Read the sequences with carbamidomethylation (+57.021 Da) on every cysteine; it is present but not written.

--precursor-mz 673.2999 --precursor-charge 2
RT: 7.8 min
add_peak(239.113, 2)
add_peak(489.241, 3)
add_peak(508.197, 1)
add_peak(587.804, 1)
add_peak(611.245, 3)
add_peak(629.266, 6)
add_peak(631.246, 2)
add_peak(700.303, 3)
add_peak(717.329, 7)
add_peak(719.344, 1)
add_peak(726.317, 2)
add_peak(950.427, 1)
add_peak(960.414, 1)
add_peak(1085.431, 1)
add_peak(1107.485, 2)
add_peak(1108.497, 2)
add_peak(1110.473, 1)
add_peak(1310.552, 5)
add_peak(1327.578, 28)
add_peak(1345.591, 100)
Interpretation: HTFNEPMNNNK
Match confidence: very high
Modified residues: none
Molecular formula: C56H84N18O19S
Theoretical neutral mass: 1344.5881 Da
Error: -2.1 ppm
Organism: Saccharomyces cerevisiae
Neutral mass: 1344.585 Da
Order not fixed by the main ion series: H1-T2, N4-E5, N10-K11
Peak assignments: 239.113 is b(2); 489.241 is y(4); 611.245 is b(5)-H2O; 629.266 is b(5); 700.303 is y(6)-NH3; 717.329 is y(6); 726.317 is b(6); 960.414 is y(8); 1085.431 is b(9); 1107.485 is y(9); 1108.497 is y(9) isotope; 1345.591 is precursor

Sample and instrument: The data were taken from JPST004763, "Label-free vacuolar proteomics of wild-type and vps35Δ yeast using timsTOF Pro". The biological material was derived from Saccharomyces cerevisiae. Recorded for this sample: strain: BY4741; material: isolated vacuoles; genotype: vps35 deletion; time: stationary phase. Cleavage enzyme: trypsin. Run on timsTOF Pro.